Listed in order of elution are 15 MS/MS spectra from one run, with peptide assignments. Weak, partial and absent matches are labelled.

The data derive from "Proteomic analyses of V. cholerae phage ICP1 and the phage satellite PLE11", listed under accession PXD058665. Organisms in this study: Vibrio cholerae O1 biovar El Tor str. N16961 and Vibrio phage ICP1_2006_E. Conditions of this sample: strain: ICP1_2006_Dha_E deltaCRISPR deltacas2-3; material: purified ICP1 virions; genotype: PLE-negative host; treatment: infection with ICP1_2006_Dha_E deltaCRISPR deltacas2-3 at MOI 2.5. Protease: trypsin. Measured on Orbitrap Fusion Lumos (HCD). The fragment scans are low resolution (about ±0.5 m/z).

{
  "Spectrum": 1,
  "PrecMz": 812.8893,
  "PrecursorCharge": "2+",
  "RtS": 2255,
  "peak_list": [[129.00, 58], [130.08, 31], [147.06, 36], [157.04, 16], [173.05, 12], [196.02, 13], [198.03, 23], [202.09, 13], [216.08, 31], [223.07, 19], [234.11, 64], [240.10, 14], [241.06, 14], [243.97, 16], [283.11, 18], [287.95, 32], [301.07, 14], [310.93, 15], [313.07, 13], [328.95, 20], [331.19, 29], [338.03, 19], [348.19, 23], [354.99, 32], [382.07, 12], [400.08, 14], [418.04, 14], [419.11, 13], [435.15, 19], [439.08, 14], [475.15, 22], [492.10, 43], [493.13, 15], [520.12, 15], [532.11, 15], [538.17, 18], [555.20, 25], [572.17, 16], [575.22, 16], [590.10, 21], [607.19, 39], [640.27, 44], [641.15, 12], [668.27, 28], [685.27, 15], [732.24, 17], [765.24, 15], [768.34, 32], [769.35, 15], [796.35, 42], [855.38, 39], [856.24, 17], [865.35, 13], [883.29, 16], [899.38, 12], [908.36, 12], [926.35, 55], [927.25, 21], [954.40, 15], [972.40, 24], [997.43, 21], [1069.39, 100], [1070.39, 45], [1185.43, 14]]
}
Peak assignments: 129.00: y1-H2O, 147.06: y1, 216.08: y2-H2O, 234.11: y2, 348.19: y3, 419.11: b3, 435.15: y4, 475.15: y5-NH3, 492.10: y5, 493.13: y5 iso1, 532.11: b4, 607.19: y6, 732.24: b6, 765.24: y8
Top candidate: M[Oxidation]RDLSLQSAN[Deamidated]GSNSK (prob. 90%)
Mods: oxidation on M1 and deamidation on N10; Chemical formula: C63H109N21O27S; Mass error: +7.3 ppm; Share of listed intensity explained: 27%; Cleavages seen: 10 of 14; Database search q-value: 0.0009

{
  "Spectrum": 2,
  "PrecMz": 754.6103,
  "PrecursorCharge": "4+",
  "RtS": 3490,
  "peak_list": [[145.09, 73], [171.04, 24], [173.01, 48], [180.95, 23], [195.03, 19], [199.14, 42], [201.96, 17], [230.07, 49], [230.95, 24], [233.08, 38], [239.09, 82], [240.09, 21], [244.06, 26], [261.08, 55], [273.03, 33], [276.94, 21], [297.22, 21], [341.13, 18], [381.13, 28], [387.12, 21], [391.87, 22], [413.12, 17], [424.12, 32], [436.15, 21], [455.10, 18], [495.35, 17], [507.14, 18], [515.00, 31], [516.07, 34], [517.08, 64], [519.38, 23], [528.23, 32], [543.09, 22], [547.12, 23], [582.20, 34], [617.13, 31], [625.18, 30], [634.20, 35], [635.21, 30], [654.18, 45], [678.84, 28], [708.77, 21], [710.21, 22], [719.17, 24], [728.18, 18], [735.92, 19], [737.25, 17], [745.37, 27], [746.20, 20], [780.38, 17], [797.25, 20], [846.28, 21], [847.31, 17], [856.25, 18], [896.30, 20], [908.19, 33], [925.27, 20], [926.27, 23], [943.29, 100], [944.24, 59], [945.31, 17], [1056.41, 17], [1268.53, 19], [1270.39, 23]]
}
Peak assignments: 145.09: a2, 173.01: b2, 381.13: y3, 413.12: b7 2+, 582.20: y5, 654.18: b17 3+, 708.77: b12 2+, 745.37: y6, 846.28: y7, 926.27: b8 or y8-NH3, 943.29: y8, 944.24: y8 iso1, 1056.41: y9 or b9-NH3
Top candidate: TATKPYYTM[Oxidation]EDVNN[Deamidated]DKAIPTYSNAYK (prob. 45%) / TATKPYYTM[Oxidation]EDVN[Deamidated]NDKAIPTYSNAYK (prob. 35%)
Too few site-determining ions to place the modification firmly.

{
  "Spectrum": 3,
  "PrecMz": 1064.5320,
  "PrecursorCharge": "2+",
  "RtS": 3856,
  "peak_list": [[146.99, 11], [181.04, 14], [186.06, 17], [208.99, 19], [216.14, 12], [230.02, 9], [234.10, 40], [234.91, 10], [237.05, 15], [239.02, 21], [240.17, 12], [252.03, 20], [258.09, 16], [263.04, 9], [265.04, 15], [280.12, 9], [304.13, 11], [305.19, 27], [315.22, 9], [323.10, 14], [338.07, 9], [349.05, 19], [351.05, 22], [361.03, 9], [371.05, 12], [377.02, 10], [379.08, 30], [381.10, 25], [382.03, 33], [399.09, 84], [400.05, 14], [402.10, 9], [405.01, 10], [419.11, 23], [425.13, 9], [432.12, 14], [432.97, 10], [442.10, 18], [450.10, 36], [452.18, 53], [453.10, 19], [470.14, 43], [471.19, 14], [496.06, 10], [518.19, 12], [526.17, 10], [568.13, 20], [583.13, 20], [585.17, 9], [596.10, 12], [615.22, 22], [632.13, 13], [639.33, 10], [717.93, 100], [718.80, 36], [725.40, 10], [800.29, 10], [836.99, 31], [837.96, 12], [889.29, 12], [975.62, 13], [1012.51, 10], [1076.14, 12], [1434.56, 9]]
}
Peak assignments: 146.99: y1, 216.14: y2-H2O, 234.10: y2 or a2, 305.19: y3, 371.05: a3, 381.10: b3-H2O, 382.03: b3-NH3, 399.09: b3, 400.05: b3 iso1, 402.10: y4-NH3, 419.11: y4, 442.10: a4, 452.18: b4-H2O, 470.14: b4, 471.19: b4 iso1, 518.19: y5, 583.13: b5, 615.22: y6-NH3, 632.13: y6, 889.29: y8, 1012.51: b9
Top candidate: FNHAISNLDNINE[Methyl]NVNASK (prob. 90%)
Mods: methylation on E13; Chemical formula: C90H142N28O32; Mass error: +7.0 ppm; Share of listed intensity explained: 41%; Cleavages seen: 10 of 18; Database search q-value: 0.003

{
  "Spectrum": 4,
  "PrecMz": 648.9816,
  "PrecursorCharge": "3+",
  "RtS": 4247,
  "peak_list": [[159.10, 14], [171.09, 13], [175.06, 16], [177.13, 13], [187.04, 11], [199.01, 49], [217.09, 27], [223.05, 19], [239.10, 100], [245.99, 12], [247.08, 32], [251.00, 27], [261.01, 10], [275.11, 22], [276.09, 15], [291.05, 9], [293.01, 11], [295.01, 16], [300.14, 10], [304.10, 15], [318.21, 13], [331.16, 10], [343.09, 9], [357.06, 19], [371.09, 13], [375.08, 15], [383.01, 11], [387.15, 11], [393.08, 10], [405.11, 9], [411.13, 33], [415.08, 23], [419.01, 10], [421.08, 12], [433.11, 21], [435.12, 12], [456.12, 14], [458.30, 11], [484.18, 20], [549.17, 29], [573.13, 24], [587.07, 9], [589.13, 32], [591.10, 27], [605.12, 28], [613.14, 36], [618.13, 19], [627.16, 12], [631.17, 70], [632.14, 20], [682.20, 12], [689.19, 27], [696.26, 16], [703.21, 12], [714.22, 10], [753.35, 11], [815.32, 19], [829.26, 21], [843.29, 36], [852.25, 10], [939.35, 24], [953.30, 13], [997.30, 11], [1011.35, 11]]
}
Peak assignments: 175.06: y1, 371.09: b3, 375.08: y3, 484.18: b4, 627.16: b5, 682.20: y5, 714.22: b6, 753.35: y6, 843.29: b7
Top candidate: RDVIE[Methyl]SEVSYAC[Carbamidomethyl]M[Oxidation]VTR (prob. 75%) / RDVIESE[Methyl]VSYAC[Carbamidomethyl]M[Oxidation]VTR (prob. 10%)
Too few site-determining ions to place the modification firmly.

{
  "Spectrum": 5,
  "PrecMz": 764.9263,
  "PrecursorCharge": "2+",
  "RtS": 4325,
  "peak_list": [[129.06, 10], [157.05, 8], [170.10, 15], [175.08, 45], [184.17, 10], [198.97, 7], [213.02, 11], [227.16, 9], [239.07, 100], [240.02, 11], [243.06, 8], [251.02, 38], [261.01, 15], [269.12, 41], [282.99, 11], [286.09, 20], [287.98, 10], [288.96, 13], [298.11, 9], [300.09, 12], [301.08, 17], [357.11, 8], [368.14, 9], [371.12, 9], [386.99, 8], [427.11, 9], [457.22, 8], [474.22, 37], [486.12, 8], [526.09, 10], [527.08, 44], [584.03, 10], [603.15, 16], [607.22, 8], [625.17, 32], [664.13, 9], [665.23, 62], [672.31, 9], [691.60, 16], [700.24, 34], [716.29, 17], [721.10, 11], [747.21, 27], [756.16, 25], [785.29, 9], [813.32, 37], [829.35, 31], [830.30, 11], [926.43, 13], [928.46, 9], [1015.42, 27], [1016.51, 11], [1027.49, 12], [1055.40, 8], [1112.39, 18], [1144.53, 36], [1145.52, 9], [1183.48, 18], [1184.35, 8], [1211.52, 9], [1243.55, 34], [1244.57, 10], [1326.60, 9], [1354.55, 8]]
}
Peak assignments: 157.05: y1-H2O, 175.08: y1, 286.09: b2, 300.09: y2-H2O, 301.08: y2-NH3, 357.11: a3, 368.14: b3-NH3, 457.22: y4-NH3, 474.22: y4, 486.12: a4, 603.15: y5, 700.24: b6, 716.29: y6, 785.29: a7, 813.32: b7, 829.35: y7, 830.30: y7 iso1, 926.43: b8, 928.46: y8, 1015.42: y9, 1016.51: y9 iso1, 1027.49: a9, 1055.40: b9, 1112.39: b10, 1144.53: y10, 1145.52: y10 iso1, 1211.52: b11, 1243.55: y11, 1244.57: y11 iso1, 1326.60: a12, 1354.55: b12
Top candidate: ERVESVLIEGVE[Methyl]R (prob. 90%)
Mods: methylation on E12; Chemical formula: C65H113N19O23; Mass error: +8.1 ppm; Share of listed intensity explained: 46%; Cleavages seen: 11 of 12; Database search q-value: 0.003

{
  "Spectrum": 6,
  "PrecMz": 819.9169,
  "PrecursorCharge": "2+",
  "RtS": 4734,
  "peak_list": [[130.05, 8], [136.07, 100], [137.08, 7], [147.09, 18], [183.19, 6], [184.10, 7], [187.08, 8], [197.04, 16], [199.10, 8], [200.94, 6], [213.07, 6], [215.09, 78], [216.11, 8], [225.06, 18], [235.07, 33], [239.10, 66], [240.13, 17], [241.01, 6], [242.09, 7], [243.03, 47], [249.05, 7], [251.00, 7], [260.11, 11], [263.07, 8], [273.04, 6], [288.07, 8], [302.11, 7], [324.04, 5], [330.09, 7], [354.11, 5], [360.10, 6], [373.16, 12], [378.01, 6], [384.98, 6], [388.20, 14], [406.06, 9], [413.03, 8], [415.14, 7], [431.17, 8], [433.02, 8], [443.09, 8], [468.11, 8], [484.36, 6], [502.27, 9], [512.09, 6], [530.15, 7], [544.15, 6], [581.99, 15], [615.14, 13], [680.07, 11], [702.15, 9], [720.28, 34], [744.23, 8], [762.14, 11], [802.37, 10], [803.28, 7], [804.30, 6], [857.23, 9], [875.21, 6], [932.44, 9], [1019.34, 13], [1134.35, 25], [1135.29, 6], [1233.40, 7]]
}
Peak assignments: 130.05: y1-NH3, 136.07: immonium Y, 147.09: y1, 215.09: a2, 225.06: b2-H2O, 242.09: y2-H2O, 243.03: b2, 260.11: y2, 373.16: y3, 378.01: a3, 388.20: b3-H2O, 406.06: b3, 502.27: y4, 702.15: y6, 932.44: y8, 1019.34: y9, 1134.35: y10, 1135.29: y10 iso1, 1233.40: y11
Top candidate: ELYVDSETGE[Methyl]ELIK (prob. 80%)

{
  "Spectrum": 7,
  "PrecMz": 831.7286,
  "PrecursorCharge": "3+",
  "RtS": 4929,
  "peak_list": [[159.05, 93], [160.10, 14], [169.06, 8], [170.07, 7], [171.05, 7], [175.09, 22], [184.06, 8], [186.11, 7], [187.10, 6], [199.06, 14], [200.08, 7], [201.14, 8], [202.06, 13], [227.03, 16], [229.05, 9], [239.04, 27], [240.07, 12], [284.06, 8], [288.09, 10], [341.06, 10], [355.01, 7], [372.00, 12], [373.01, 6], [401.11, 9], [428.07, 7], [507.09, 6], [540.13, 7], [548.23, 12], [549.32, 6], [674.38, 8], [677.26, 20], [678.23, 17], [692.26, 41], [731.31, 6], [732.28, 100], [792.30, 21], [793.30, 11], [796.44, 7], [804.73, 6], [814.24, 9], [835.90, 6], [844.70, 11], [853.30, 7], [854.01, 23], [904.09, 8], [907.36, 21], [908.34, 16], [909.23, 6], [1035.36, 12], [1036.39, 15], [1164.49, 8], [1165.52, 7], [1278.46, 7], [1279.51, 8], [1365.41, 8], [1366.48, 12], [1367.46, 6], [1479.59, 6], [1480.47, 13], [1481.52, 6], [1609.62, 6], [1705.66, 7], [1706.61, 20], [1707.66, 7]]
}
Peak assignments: 159.05: immonium W, 175.09: y1, 186.11: b2, 201.14: y3 2+, 288.09: y2, 355.01: b3-NH3, 372.00: b3, 401.11: y3, 507.09: b9 2+, 548.23: y4, 549.32: y4 iso1, 677.26: y5, 732.28: y12-NH3 2+ or y12-H2O 2+, 792.30: y6, 793.30: y6 iso1, 796.44: y13-H2O 2+, 844.70: y14-H2O 2+, 854.01: y14 2+, 907.36: y7, 908.34: y7 iso1, 1035.36: y8, 1164.49: y9, 1165.52: y9 iso1, 1279.51: y10, 1366.48: y11, 1367.46: y11 iso1, 1480.47: y12, 1481.52: y12 iso1, 1609.62: y13, 1706.61: y14, 1707.66: y14 iso1
Top candidate: ANWSNITPENSN[Deamidated]EKDDEFIIR (prob. 40%) / ANWSN[Deamidated]ITPENSNEKDDEFIIR (prob. 20%) / ANWSNITPEN[Deamidated]SNEKDDEFIIR (prob. 15%) / AN[Deamidated]WSNITPENSNEKDDEFIIR (prob. 10%)
Too few site-determining ions to place the modification firmly.

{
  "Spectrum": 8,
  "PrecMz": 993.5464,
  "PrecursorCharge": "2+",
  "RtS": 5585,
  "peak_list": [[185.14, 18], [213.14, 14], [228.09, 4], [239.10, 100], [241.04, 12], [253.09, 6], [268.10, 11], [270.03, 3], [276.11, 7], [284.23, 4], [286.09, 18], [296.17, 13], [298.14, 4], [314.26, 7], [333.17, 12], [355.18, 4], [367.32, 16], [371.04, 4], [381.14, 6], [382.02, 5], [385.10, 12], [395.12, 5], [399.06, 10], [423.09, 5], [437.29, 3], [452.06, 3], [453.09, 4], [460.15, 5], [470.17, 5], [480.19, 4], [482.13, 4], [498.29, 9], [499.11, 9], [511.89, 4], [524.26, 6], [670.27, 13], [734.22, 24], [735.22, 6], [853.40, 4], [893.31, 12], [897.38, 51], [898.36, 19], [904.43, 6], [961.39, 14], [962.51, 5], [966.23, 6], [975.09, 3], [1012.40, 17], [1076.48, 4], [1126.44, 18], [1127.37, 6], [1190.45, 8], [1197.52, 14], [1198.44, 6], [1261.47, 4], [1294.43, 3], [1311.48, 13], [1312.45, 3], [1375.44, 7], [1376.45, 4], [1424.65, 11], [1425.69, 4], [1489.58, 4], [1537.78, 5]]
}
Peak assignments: 185.14: a2, 213.14: b2, 276.11: y2, 286.09: a3, 296.17: b3-H2O, 385.10: b4, 423.09: y3, 470.17: a5, 480.19: b5-H2O, 498.29: b5, 524.26: y4, 734.22: y6, 735.22: y6 iso1, 893.31: b9-NH3, 904.43: y8, 961.39: y9, 962.51: y9 iso1, 1076.48: y10, 1190.45: y11, 1261.47: y12, 1375.44: y13, 1376.45: y13 iso1
Top candidate: VLTALLNANN[Deamidated]GGLPLTM[Oxidation]TR (prob. 95%)
Mods: deamidation on N10 and oxidation on M17; Chemical formula: C85H148N24O28S; Mass error: +8.4 ppm; Share of listed intensity explained: 32%; Cleavages seen: 13 of 18; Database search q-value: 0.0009

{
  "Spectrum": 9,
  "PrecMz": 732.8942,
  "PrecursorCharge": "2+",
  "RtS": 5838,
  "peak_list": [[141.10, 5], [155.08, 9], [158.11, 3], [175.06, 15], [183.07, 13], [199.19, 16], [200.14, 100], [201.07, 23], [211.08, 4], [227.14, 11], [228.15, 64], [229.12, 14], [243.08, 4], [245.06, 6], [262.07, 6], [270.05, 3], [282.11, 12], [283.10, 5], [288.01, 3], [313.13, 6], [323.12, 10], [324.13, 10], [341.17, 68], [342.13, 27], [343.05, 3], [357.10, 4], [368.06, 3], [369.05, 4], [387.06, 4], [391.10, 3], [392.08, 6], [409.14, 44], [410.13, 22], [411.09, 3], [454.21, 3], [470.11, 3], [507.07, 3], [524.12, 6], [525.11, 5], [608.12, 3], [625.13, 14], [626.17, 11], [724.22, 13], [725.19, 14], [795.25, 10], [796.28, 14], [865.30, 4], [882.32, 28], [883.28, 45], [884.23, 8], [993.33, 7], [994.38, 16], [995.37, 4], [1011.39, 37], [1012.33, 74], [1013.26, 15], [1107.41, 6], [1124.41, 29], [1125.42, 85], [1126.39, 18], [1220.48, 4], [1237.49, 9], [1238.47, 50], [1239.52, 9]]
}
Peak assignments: 158.11: y1-NH3, 175.06: y1, 200.14: a2, 211.08: b2-NH3, 228.15: b2, 245.06: y2-NH3, 262.07: y2, 313.13: a3, 323.12: b3-H2O, 324.13: b3-NH3, 341.17: b3, 391.10: y3-H2O, 392.08: y3-NH3, 409.14: y3, 454.21: b4, 507.07: y4-NH3, 524.12: y4, 608.12: y5-NH3, 625.13: y5, 795.25: y7, 865.30: y8-NH3, 882.32: y8, 993.33: y9-H2O, 994.38: y9-NH3, 995.37: y9-NH3 iso1, 1011.39: y9, 1107.41: y10-NH3, 1124.41: y10, 1220.48: y11-NH3, 1237.49: y11
Top candidate: NLLIQ[Deamidated]SAVTDFSR (prob. 50%)

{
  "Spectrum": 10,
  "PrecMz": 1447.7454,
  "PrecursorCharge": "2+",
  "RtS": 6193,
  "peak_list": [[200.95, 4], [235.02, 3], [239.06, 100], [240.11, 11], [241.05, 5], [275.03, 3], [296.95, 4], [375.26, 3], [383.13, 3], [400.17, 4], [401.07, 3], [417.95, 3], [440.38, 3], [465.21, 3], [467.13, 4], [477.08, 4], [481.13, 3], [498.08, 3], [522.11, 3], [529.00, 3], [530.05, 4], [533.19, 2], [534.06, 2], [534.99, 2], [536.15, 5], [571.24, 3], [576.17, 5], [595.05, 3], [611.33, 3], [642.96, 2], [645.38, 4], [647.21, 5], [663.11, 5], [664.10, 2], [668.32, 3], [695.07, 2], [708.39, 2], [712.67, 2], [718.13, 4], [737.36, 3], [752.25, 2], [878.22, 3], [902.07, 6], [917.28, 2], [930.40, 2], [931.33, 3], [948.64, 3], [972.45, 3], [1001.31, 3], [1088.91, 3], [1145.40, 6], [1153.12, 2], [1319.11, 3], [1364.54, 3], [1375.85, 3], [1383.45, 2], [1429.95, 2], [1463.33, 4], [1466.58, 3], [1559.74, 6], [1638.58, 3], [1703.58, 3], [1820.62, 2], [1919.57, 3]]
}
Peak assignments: 417.95: y4, 477.08: b4, 536.15: a5, 576.17: y6, 647.21: y7, 663.11: b6, 664.10: b6 iso1, 718.13: y8, 930.40: y10, 1001.31: y11, 1145.40: y13
Top candidate: LSM[Oxidation]ESVLVTVTATM[Dioxidation]THGSALVAAGTEAAK (prob. 35%)

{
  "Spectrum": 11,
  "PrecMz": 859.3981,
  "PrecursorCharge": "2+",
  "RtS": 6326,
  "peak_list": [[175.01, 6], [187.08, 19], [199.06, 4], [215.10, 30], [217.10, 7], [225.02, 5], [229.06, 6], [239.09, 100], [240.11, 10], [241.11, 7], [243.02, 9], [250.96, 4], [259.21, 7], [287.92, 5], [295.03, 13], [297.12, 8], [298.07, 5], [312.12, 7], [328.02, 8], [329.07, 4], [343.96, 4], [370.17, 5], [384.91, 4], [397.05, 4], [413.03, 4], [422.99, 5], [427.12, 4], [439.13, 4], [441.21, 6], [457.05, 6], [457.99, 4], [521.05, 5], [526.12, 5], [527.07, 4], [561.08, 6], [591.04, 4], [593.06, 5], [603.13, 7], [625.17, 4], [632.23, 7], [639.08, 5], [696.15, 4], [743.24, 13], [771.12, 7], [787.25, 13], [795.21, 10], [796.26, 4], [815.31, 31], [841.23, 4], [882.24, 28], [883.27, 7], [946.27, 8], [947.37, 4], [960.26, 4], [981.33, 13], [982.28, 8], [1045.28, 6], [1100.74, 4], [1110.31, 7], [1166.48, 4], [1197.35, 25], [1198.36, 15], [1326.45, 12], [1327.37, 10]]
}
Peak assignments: 175.01: y1, 187.08: a2, 215.10: b2, 328.02: b3, 439.13: b4-H2O, 457.05: b4, 526.12: b5-H2O, 625.17: y5, 696.15: y6, 743.24: y13-H2O 2+, 946.27: y8, 947.37: y8 iso1, 1045.28: y9
Top candidate: DVIESEVSYACM[Oxidation]VTR (prob. 99%)
Mods: oxidation on M12; Chemical formula: C71H116N18O27S2; Mass error: +6.9 ppm; Share of listed intensity explained: 19%; Cleavages seen: 8 of 14; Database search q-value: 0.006

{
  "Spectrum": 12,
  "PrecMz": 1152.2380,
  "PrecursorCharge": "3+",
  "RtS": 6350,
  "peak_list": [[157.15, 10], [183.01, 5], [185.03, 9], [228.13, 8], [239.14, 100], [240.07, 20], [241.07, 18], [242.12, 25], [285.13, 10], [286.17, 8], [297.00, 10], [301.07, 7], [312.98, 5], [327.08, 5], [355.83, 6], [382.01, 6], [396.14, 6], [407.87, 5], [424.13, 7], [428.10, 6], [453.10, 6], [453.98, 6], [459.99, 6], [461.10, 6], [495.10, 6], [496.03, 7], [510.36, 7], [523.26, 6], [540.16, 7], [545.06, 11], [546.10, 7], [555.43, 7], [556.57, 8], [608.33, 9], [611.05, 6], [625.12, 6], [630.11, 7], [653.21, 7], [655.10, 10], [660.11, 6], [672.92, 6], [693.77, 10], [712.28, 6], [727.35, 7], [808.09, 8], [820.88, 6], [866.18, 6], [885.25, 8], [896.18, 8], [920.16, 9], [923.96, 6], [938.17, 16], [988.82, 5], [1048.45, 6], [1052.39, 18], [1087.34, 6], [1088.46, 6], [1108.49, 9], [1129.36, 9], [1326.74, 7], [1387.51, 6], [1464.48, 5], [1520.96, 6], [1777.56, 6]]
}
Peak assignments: 157.15: a2 or b4 2+, 185.03: b2, 228.13: y2-H2O, 242.12: b3, 285.13: a4, 312.98: b4, 523.26: b6-NH3, 540.16: b6, 653.21: b7, 1048.45: y8, 1052.39: b11-H2O or b21-H2O 2+, 1129.36: y20 2+
Top candidate: AIGALNLNSSEQGTASYNSLEGQTNLQFHYVK (prob. 90%)
Mods: none; Chemical formula: C150H232N42O52; Mass error: +3.5 ppm; Share of listed intensity explained: 20%; Cleavages seen: 7 of 31

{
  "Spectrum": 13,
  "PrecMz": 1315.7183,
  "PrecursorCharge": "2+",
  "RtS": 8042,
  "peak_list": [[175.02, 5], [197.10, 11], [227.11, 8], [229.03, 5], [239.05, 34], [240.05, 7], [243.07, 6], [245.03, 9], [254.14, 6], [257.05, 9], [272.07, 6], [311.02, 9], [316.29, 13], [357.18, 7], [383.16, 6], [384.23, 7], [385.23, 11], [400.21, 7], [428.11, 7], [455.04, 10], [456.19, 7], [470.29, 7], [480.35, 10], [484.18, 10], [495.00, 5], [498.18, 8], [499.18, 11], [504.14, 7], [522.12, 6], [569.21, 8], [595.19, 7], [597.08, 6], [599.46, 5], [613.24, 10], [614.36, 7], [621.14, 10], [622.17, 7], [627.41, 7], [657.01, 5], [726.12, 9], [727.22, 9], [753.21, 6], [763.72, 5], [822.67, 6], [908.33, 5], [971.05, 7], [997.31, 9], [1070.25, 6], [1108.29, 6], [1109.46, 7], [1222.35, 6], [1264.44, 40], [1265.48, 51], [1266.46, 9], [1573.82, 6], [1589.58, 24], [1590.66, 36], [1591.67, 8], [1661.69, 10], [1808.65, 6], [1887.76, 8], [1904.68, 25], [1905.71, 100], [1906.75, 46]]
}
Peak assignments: 175.02: y1, 254.14: b2-H2O, 272.07: b2, 357.18: a3, 385.23: b3, 470.29: a4, 480.35: b4-H2O, 498.18: b4, 504.14: y4-H2O, 522.12: y4, 621.14: y5, 627.41: b5, 726.12: b6, 908.33: y8, 1108.29: y10, 1264.44: y12, 1589.58: y15, 1887.76: y18-NH3, 1904.68: y18
Top candidate: KE[Methyl]IIEVPFAPLDGVTVASEVEAFR (prob. 85%) / K[Methyl]EIIEVPFAPLDGVTVASEVEAFR (prob. 5%)
Too few site-determining ions to place the modification firmly.
Mods: methylation on E2; Chemical formula: C121H192N28O37; Mass error: +8.3 ppm; Share of listed intensity explained: 27%; Cleavages seen: 12 of 23

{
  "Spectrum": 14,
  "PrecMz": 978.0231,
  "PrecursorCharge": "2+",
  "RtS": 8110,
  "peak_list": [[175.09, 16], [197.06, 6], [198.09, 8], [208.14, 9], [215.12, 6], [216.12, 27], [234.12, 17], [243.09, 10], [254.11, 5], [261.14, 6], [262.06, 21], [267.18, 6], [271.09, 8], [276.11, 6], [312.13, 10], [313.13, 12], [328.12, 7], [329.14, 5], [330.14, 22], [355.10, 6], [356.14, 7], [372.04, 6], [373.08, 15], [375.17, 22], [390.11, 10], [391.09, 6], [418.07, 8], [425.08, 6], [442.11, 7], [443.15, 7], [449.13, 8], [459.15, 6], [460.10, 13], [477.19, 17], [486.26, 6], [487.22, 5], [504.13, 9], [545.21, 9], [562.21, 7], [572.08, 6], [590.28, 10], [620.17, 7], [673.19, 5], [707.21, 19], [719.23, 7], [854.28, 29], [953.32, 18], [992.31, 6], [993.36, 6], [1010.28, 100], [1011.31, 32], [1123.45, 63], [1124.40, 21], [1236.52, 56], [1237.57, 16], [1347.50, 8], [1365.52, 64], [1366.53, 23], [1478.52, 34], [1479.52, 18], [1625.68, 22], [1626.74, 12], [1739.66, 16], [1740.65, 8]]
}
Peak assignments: 175.09: y1, 198.09: b2-H2O, 216.12: b2, 276.11: y2, 312.13: b3-H2O, 313.13: b3-NH3, 330.14: b3, 372.04: y3-H2O, 373.08: y3-NH3, 390.11: y3, 449.13: a4, 460.10: b4-NH3 or y4-NH3, 477.19: y4 or b4, 572.08: b5-H2O, 590.28: b5, 620.17: y5, 707.21: y6, 719.23: b6, 854.28: y7, 953.32: y8, 992.31: y9-H2O, 1010.28: y9, 1011.31: y9 iso1, 1123.45: y10, 1124.40: y10 iso1, 1236.52: y11, 1237.57: y11 iso1, 1347.50: y12-H2O, 1365.52: y12, 1366.53: y12 iso1, 1478.52: y13, 1479.52: y13 iso1, 1625.68: y14, 1626.74: y14 iso1, 1739.66: y15, 1740.65: y15 iso1
Top candidate: SKNFLELLGVFSE[Methyl]SNTR (prob. 85%)
Mods: methylation on E13; Chemical formula: C87H139N23O28; Mass error: +8.0 ppm; Share of listed intensity explained: 77%; Cleavages seen: 14 of 16; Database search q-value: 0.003

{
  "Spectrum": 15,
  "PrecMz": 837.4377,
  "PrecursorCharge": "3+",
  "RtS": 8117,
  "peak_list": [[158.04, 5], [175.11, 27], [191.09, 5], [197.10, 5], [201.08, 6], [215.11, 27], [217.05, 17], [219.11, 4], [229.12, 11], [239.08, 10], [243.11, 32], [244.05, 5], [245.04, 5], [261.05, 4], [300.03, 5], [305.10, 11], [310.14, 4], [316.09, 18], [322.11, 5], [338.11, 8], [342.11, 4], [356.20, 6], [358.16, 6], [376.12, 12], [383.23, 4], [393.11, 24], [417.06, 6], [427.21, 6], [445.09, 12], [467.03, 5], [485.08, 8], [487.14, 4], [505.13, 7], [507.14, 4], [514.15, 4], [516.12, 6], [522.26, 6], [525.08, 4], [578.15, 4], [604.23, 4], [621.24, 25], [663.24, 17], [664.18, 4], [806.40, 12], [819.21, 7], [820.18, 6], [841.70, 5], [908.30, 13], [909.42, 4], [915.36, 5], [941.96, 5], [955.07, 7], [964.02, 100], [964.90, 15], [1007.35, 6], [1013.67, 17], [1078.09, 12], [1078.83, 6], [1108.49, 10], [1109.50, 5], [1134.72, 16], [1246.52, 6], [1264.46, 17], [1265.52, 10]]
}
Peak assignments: 158.04: y1-NH3, 175.11: y1, 197.10: y3 2+, 215.11: a2, 243.11: b2, 305.10: y2-NH3, 322.11: y2, 338.11: b3-H2O, 356.20: b3, 376.12: y3-NH3 or y6 2+, 393.11: y3, 485.08: b4, 505.13: y4-NH3, 522.26: y4, 621.24: y5, 663.24: b6-H2O, 664.18: b6-H2O iso1, 806.40: y15 2+, 819.21: y7-H2O, 908.30: y8, 909.42: y8 iso1, 915.36: y17 2+, 964.02: y18 2+, 1007.35: y9, 1013.67: y19 2+, 1078.09: y20 2+, 1108.49: y10, 1134.72: y21 2+, 1246.52: b11, 1264.46: y12, 1265.52: y12 iso1
Top candidate: EIIEVPFAPLDGVTVASEVEAFR, carrying a sodium ion in place of a proton (+21.982 Da) at an undetermined site (prob. 90%)